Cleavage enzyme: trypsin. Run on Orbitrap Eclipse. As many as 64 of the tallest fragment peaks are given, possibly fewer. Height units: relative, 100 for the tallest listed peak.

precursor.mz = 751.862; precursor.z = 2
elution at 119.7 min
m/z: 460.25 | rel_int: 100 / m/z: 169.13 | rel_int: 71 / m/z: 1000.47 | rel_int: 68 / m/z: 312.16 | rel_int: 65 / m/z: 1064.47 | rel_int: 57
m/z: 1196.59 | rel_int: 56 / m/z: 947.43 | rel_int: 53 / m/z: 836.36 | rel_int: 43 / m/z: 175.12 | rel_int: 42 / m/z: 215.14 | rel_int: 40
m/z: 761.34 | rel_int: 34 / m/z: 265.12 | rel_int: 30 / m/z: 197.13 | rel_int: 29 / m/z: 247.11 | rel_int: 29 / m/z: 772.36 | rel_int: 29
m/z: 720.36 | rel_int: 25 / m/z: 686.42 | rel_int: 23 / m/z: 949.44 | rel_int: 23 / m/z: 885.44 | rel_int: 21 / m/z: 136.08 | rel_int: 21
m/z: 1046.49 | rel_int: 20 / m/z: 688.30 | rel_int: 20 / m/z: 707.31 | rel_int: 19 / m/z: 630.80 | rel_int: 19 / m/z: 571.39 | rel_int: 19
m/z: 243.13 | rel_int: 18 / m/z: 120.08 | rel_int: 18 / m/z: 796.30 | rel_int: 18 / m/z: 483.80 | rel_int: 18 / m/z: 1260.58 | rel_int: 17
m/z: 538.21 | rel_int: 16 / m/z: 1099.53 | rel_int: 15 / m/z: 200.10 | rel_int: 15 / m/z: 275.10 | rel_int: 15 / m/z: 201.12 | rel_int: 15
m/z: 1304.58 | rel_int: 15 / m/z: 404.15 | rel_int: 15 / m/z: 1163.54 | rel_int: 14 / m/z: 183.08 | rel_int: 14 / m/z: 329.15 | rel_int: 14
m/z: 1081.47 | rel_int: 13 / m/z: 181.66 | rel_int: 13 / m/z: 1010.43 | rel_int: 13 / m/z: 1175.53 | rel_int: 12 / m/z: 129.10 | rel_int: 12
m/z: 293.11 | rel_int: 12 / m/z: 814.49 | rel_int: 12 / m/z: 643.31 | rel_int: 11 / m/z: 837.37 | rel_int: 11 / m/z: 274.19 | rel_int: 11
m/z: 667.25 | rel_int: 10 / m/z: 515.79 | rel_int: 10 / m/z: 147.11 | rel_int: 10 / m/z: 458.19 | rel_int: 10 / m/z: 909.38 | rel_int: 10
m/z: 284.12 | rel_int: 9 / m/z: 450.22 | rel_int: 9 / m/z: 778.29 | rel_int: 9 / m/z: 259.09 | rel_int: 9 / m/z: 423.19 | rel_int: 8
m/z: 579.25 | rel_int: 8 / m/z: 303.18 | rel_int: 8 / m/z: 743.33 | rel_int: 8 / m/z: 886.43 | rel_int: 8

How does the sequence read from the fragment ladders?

Precursor at m/z 751.862 and 2+, hence neutral mass 1501.709 Da.

y series from the C-terminal end, starting value H2O + H+ (19.018):
y1 175.12: +156.10 = R
y2 303.18: +128.06 = Q
y3 450.22: +147.04 = M(+15.99)
y4 579.25: +129.03 = E
y5 707.31: +128.06 = Q
y6 836.36: +129.05 = E
y7 949.44: +113.08 = L/I
y8 1064.47: +115.03 = D
y9 1163.54: +99.07 = V
y10 1260.58: +97.04 = P
The gap from the last y ion to the whole peptide (MH+) is 242.14, which corresponds to a gap consistent with E + L/I, or K + N

Result: [gap 242.14]PVDLEQEM(+15.99)QR, incomplete where a mass is shown. Leu and Ile weigh the same, so both are written L.

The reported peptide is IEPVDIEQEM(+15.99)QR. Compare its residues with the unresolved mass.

IE weighs 242.127, for the gap of 242.14.
Calculated mass 1501.708 Da; observed 1501.709 Da.

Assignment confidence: firm, 99%
Ion assignments:
m/z 175.12: y1
m/z 215.14: a2
m/z 243.13: b2
m/z 303.18: y2
m/z 312.16: PVD internal
m/z 450.22: y3
m/z 579.25: y4
m/z 630.80: y10^2+
m/z 643.31: y5-CH4SO
m/z 707.31: y5
m/z 772.36: y6-CH4SO
m/z 836.36: y6
m/z 885.44: y7-CH4SO
m/z 949.44: y7
m/z 1000.47: y8-CH4SO
m/z 1064.47: y8
m/z 1099.53: y9-CH4SO
m/z 1163.54: y9
m/z 1196.59: y10-CH4SO
m/z 1260.58: y10
Likely interfering peptide: AQEEVWGEDPSTR, charge 2, m/z 752.34; its peaks: b2 200.10, b3 329.15, b4 458.19, y4 460.25, b6 743.33, y7 761.34, y8 947.43, y9 1046.49, y10 1175.53, y11 1304.58